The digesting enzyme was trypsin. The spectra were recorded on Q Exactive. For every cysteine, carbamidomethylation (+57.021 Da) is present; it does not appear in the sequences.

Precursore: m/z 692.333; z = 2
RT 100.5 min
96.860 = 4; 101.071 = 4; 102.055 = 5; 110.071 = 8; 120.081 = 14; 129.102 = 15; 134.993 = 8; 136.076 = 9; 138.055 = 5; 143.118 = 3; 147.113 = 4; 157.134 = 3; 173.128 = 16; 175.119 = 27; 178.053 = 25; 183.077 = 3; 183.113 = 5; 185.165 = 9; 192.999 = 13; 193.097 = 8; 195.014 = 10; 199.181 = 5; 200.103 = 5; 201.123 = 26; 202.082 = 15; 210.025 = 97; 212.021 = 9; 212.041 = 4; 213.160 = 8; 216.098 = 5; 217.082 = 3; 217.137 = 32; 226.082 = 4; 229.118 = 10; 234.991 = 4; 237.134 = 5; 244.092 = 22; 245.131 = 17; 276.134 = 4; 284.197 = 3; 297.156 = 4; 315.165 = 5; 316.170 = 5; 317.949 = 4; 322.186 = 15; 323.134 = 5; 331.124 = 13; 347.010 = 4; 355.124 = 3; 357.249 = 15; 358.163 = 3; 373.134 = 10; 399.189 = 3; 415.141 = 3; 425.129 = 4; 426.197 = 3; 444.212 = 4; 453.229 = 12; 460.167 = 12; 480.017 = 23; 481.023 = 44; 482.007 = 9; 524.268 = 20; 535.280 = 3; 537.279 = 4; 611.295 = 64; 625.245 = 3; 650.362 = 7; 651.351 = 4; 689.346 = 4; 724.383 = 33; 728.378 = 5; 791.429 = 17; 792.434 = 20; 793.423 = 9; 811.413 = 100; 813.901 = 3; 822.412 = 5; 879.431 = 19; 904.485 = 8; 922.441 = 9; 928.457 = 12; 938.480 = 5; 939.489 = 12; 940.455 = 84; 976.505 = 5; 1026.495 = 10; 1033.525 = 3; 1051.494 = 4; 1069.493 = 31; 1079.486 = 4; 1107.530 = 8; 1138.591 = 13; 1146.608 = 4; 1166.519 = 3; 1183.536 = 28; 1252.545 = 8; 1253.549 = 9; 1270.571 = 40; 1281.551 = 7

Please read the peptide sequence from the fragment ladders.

Precursor at m/z 692.333 and 2+, hence neutral mass 1382.651 Da.

Series: y; read from: C-terminus; start: water plus a proton (19.018):
y1 175.119: +156.101 = R
y2 322.186: +147.067 = F
y3 453.229: +131.043 = M
y4 524.268: +71.039 = A
y5 611.295: +87.027 = S
y6 724.383: +113.088 = L/I
y7 811.413: +87.030 = S
y8 940.455: +129.042 = E
y9 1069.493: +129.038 = E
y10 1183.536: +114.043 = N
y11 1270.571: +87.035 = S
Taking the last y ion from MH+ leaves 113.09 = L/I

With a proton (1.007) as the starting point, the b ladder from the N-terminus reads:
b2 201.123: +200.116 = a gap (could be L/I + S, or T + V, in either order)
b3 315.165: +114.042 = N
b4 444.212: +129.047 = E

Matched peptide: ISNEESISAMFR. Calculated mass: 1382.650 Da. The ladders do not distinguish L from I.

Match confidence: 99%
Ion assignments:
175.12  y1
322.19  y2
453.23  y3
524.27  y4
611.30  y5
724.38  y6
811.41  y7
940.46  y8
1069.49  y9
1183.54  y10
1270.57  y11
201.12  b2
315.17  b3
444.21  b4
922.44  y8-H2O
1051.49  y9-H2O
1166.52  y10-NH3
1252.55  y11-H2O
1253.55  y11-NH3
183.11  b2-H2O
297.16  b3-H2O
426.20  b4-H2O
173.13  a2
202.08  int. SN
216.10  int. NE-CO
217.08  int. ES
226.08  int. NE-H2O
244.09  int. NE
331.12  int. SNE
355.12  int. NEE-H2O
373.13  int. NEE
460.17  int. SNEE
102.06  immonium E
120.08  immonium F